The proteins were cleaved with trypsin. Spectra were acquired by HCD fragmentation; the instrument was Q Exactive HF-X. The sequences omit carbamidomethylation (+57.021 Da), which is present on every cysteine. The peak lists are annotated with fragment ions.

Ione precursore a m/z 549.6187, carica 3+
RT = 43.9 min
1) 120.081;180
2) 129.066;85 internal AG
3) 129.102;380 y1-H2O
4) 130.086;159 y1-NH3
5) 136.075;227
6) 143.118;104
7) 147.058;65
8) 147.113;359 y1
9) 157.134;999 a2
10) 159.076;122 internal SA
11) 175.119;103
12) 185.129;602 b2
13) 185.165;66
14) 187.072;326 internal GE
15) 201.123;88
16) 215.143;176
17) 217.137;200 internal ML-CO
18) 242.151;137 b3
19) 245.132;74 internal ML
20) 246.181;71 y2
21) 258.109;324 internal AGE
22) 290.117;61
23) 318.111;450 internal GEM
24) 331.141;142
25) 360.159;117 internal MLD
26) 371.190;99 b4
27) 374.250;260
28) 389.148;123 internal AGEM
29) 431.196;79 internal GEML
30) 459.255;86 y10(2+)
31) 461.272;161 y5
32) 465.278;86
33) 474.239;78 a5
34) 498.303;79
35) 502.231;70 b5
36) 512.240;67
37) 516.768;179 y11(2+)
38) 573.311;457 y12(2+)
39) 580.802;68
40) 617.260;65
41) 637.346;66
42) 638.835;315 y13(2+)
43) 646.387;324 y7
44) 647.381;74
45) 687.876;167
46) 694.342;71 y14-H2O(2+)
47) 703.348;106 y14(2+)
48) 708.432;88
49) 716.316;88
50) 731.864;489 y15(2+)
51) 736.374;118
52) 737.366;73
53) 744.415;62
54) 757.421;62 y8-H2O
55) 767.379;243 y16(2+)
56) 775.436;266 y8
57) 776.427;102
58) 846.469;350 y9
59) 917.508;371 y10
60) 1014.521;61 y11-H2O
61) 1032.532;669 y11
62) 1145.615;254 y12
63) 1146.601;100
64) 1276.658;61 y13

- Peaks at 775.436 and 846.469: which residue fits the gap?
  The spacing of 71.033 matches alanine (A), whose residue mass is 71.037.

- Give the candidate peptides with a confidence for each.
  LAGEMLDAAEGKGSAVK (high, 99%)

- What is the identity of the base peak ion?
  That's a2 at m/z 157.134, in other words the first 2 residues (LA), charge 1+, minus CO.

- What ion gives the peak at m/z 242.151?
  It is b3 at m/z 242.151: the first 3 residues (LAG), charge 1+.

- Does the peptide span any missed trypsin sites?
  Uncut after K12; total 1.

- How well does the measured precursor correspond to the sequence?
  Calculation gives m/z 549.6188, hence an error of -0.2 ppm.